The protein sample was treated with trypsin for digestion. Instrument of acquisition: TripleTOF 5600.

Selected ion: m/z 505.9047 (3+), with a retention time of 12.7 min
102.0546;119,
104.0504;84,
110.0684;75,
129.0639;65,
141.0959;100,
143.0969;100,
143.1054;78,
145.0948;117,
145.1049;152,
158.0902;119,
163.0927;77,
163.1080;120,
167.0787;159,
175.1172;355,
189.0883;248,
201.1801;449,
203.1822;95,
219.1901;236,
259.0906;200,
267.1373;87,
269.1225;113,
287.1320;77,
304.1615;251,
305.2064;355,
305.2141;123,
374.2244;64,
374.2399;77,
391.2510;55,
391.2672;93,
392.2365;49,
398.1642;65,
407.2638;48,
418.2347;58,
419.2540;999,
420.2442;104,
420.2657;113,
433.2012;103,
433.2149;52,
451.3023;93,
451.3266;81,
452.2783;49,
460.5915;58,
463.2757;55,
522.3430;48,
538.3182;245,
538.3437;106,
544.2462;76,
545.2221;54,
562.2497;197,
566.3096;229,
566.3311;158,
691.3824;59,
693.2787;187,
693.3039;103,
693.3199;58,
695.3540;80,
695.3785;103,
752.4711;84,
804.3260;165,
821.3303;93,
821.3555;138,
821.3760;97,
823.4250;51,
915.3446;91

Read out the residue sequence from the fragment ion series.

The neutral mass is 1514.692 Da for the 3+ precursor at m/z 505.9047.

Take water plus a proton (19.018) as the start and read the y series from the C-terminus:
y1 175.1172: +156.0994 = R
y2 304.1615: +129.0443 = E
y3 433.2012: +129.0397 = E
y4 562.2497: +129.0485 = E
y5 693.2787: +131.0290 = M
y6 821.3555: +128.0768 = Q
Subtract the last y ion from the whole peptide (MH+): 694.34 = a gap of unknown composition

b ladder (N-terminus first), start = proton (1.007):
b1 419.2540: +418.2467 = N with the terminal +304.21
b2 566.3311: +147.0771 = F
b3 695.3785: +129.0474 = E
b4 823.4250: +128.0465 = Q

Matched to [+304.2054]-NFEQMEEER, 1514.698 Da calc.

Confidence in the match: 99%
Fragment assignments: 175.1172 -> y1; 304.1615 -> y2; 433.2012 -> y3; 562.2497 -> y4; 693.2787 -> y5; 821.3555 -> y6; 419.2540 -> b1; 566.3311 -> b2; 695.3785 -> b3; 823.4250 -> b4; 158.0902 -> y1-17; 287.1320 -> y2-17; 544.2462 -> y4-18; 545.2221 -> y4-17; 804.3260 -> y6-17; 391.2672 -> a1; 102.0546 -> immonium E; 104.0504 -> immonium M; 305.2141 -> tag ion